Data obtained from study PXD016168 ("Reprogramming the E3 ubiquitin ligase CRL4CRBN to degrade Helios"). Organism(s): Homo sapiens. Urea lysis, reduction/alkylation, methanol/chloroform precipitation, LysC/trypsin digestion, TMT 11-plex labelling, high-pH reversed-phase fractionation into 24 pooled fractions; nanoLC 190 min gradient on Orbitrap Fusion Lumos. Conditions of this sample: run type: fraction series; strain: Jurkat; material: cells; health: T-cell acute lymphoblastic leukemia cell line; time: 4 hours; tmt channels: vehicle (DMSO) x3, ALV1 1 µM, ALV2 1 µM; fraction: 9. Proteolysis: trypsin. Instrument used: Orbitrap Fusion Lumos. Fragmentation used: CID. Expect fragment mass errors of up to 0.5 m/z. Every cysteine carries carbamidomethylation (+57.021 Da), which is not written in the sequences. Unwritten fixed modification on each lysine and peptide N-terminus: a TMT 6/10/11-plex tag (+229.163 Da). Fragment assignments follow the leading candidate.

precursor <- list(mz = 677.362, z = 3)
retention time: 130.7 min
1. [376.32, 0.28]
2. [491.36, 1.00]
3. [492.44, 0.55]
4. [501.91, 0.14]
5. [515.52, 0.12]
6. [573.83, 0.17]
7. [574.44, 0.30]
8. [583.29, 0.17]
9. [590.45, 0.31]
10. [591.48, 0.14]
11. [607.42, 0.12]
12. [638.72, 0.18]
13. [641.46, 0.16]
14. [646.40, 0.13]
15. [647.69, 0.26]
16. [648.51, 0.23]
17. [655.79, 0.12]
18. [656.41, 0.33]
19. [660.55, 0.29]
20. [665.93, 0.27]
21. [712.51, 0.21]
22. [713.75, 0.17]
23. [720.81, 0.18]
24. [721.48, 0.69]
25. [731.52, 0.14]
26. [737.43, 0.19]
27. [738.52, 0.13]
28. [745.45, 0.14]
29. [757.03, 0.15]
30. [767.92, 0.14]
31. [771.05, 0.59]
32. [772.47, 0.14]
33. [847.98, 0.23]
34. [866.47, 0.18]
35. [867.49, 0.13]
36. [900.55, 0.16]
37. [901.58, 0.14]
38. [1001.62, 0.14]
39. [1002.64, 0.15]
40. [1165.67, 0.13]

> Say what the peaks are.
- 376.32: y1
- 491.36: y2
- 590.45: y3
- 737.43: y4
- 866.47: y5
- 515.52: y6++
- 641.46: b4
- 772.47: b5
- 900.55: b6
- 1001.62: b7
- 647.69: b9++
- 720.81: b10++
- 573.83: b8-H2O++
- 591.48: y3 isotope
- 867.49: y5 isotope

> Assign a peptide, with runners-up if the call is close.
VQLAMQTYEM[Oxidation]VDK
Reliability: 0.99

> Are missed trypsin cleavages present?
Missed sites: 0.

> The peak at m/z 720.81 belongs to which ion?
You are looking at b10++ at m/z 720.81, which corresponds to the first 10 residues (VQLAMQTYEM), charge 2+.

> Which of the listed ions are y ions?
y1, y2, y3, y4, y5 and y6.